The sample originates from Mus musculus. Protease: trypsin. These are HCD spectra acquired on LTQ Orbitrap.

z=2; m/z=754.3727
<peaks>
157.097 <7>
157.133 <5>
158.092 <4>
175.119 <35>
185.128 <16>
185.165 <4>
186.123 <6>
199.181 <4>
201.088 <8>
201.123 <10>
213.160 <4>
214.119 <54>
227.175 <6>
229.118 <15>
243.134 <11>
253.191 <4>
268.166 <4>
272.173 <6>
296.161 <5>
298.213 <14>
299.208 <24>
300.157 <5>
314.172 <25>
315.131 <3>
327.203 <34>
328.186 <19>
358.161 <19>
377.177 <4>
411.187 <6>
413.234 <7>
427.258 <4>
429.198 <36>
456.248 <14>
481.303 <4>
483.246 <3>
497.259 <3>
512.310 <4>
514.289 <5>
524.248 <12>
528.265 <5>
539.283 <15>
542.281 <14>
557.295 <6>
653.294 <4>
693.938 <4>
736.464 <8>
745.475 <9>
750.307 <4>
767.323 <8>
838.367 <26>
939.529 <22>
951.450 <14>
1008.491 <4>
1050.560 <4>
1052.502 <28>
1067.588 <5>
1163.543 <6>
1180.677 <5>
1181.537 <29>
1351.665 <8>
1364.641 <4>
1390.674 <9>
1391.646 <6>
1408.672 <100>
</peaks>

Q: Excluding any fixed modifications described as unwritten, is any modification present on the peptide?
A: Yes, this peptide has dimethylation on the N-terminus.

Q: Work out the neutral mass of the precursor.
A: Applying (m/z − 1.00728) × 2 yields 1506.731 Da.

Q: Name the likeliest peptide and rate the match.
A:
1. [Dimethyl]-AGGIETIANEFSDR | 0.90

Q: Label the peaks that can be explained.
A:
175.119,y1
377.177,y3
524.248,y4
653.294,y5
767.323,y6
838.367,y7
951.450,y8
1052.502,y9
1181.537,y10
1351.665,y12
1408.672,y13
157.097,b2
214.119,b3
327.203,b4
456.248,b5
557.295,b6
158.092,y1-17
750.307,y6-17
1163.543,y10-18
1390.674,y13-18
1391.646,y13-17
539.283,b6-18
186.123,a3
299.208,a4
157.133,internal IA-28
185.128,internal IA
243.134,internal IE
300.157,internal GIE
315.131,internal ANE

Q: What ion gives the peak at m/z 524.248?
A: The ion y4 gives the peak at m/z 524.248; it corresponds to the last 4 residues (FSDR), charge 1+.